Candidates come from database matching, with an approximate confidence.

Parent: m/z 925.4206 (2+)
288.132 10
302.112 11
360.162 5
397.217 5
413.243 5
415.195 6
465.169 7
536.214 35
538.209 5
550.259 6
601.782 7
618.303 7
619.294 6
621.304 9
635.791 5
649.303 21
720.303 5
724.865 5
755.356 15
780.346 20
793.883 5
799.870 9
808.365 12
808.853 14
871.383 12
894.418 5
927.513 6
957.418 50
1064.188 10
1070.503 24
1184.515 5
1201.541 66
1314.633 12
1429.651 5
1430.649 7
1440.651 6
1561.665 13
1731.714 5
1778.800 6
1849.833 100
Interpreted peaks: {"360.16": "internal DIM", "536.21": "b4", "618.30": "y5", "621.30": "a5", "649.30": "b5", "755.36": "y6", "780.35": "b6", "799.87": "y13-NH3++", "808.37": "y13++", "957.42": "y8", "1070.50": "y9", "1184.52": "y10-NH3", "1201.54": "y10", "1314.63": "y11", "1429.65": "y12", "1430.65": "y12 isotope", "1561.67": "b13", "1778.80": "y14", "1849.83": "precursor"}
Peptide call: AYWDIMISN[Deamidated]HQNSNR (98%)
Modifications: deamidation on N9 | Calculated monoisotopic mass: 1848.8213 Da | Error: +2.9 ppm | Share of listed intensity explained: 74% | Protein: Serum amyloid A-4 protein (SAA4, P35542) | Residues: 38-52 | Observed mass: 1848.827 Da | Residues the ladder does not order: S8-N9, Q11-S13, N14-R15

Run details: Origin (species): Homo sapiens. The enzyme used for digestion was trypsin. Acquired on timsTOF Pro. Fragments with a clear isotope pattern were recalculated as singly charged ions.